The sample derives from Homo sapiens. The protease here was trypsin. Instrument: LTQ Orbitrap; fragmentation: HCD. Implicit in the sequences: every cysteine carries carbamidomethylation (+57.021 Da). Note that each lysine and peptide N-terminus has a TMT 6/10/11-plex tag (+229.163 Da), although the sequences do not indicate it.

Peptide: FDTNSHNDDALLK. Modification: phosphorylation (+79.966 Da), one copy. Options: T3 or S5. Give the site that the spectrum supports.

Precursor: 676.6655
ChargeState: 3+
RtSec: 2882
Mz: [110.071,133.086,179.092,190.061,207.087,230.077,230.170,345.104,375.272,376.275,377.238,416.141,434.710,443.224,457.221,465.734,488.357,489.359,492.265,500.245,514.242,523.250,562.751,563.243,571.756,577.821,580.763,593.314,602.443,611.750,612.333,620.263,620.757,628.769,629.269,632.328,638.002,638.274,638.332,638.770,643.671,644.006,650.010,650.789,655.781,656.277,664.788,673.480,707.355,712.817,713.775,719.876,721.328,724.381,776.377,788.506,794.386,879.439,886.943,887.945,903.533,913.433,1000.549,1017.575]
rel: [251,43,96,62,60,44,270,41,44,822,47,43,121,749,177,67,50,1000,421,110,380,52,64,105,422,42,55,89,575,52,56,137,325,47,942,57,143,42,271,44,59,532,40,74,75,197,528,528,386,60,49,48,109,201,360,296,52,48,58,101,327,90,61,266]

b3 at 593.314 and b4 at 707.355 can be explained by S5 but not by T3. S5 is the modified position, so the peptide reads FDTNS(ph)HNDDALLK.

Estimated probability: 99%
Peak assignments: 489.359 y2, 629.269 b9-H3PO4++, 376.275 y1, 602.443 y3, 644.006 precursor-H3PO4+++, 673.480 y4, 664.788 b10-H3PO4++, 571.756 b8-H3PO4++, 492.265 b2, 707.355 b4, 514.242 b7-H3PO4++, 776.377 b5-H3PO4, 903.533 y6, 788.506 y5, 230.170 intact tag, 1017.575 y7, 110.071 imm. H, 457.221 b6-H3PO4++, 721.328 b11-H3PO4++, 913.433 b6-H3PO4, 593.314 b3, 1000.549 y7-NH3, 612.333 y9-H3PO4++, 713.775 b10++, 719.876 y11-H3PO4++, 377.238 b1, 230.077 internal ND, 416.141 internal NDDA, 577.821 y8++, 345.104 internal NDD